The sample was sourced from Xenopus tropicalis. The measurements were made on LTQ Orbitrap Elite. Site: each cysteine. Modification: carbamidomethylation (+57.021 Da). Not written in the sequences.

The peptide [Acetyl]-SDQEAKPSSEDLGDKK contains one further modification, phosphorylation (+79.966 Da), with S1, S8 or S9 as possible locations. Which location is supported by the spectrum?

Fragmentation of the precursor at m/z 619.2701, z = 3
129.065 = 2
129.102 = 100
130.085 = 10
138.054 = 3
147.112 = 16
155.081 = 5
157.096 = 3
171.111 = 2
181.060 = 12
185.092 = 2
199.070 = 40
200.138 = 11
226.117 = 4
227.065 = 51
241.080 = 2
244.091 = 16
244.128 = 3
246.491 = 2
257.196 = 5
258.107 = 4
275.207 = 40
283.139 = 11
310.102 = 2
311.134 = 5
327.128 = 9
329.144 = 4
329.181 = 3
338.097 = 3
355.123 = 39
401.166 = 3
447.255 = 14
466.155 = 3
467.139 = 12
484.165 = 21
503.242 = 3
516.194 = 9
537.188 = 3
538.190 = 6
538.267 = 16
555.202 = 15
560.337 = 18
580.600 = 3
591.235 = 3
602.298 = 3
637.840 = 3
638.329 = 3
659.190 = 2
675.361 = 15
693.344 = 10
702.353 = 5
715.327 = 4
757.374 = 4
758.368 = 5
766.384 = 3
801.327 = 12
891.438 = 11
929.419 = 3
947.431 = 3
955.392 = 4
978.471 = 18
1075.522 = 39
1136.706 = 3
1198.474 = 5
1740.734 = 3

Answer: S1 ([Acetyl]-S[Phospho]DQEAKPSSEDLGDKK). It is S1, and not S8, that fits y10^2+ at 538.267, y9 at 978.471 and y10 at 1075.522. S1, not S9, is consistent with y10^2+ at 538.267, y9 at 978.471 and y10 at 1075.522.

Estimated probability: 0.99
Explained peaks: 129.102 -> y1-H2O | 130.085 -> y1-NH3 | 147.112 -> y1 | 157.096 -> int PS-CO | 171.111 -> int LG | 185.092 -> int PS | 200.138 -> int AK | 227.065 -> b2-H3PO4 | 244.091 -> int DQ | 244.128 -> int DK | 257.196 -> y2-H2O | 258.107 -> int QE | 275.207 -> y2 | 311.134 -> int QEA-H2O | 329.144 -> int QEA | 329.181 -> y6-H2O^2+ | 355.123 -> b3-H3PO4 | 401.166 -> int PSSE | 447.255 -> y4 | 484.165 -> b4-H3PO4 | 516.194 -> int PSSED | 538.267 -> y10^2+ | 555.202 -> b5-H3PO4 | 560.337 -> y5 | 637.840 -> y12^2+ | 675.361 -> y6 | 693.344 -> y13-H2O^2+ | 702.353 -> y13^2+ | 757.374 -> y14-H2O^2+ | 766.384 -> y14^2+ | 891.438 -> y8 | 978.471 -> y9 | 1075.522 -> y10 | 1198.474 -> b11-H3PO4